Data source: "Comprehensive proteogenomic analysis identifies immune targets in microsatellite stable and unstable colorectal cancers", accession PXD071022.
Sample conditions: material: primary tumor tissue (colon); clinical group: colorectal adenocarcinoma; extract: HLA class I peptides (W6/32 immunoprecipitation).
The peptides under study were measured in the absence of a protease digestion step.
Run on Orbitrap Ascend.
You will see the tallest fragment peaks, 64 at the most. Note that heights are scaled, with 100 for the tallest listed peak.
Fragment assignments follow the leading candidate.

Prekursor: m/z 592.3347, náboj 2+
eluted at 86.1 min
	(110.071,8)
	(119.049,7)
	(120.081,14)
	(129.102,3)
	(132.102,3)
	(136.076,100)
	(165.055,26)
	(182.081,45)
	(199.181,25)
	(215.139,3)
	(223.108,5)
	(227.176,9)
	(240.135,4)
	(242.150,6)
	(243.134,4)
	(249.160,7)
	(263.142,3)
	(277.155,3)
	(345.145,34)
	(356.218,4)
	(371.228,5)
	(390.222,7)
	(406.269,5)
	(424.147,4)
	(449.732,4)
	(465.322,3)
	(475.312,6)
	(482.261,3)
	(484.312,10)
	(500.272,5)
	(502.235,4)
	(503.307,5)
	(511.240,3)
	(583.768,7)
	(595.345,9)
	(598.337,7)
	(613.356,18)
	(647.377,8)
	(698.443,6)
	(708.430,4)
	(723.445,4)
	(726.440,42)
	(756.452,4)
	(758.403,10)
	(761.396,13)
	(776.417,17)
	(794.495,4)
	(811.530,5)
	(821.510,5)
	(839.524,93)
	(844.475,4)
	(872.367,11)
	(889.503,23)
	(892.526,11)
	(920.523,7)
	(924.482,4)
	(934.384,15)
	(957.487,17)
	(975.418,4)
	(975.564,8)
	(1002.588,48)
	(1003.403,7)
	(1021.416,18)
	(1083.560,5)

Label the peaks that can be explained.
136.076	immonium Y
182.081	y1+
199.181	a2+
215.139	LE-CO internal
227.176	b2+
243.134	LE internal
249.160	LY-CO internal
277.155	LY internal
345.145	y2+
356.218	b3+
371.228	LEK internal
484.312	b4+
500.272	LEKE internal
595.345	b5-H2O+
613.356	b5+
698.443	a6+
708.430	b6-H2O+
726.440	b6+
811.530	a7+
821.510	b7-H2O+
839.524	b7+
957.487	y7+
1002.588	b8+

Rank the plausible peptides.
#1 LLEKEILYY, 0.99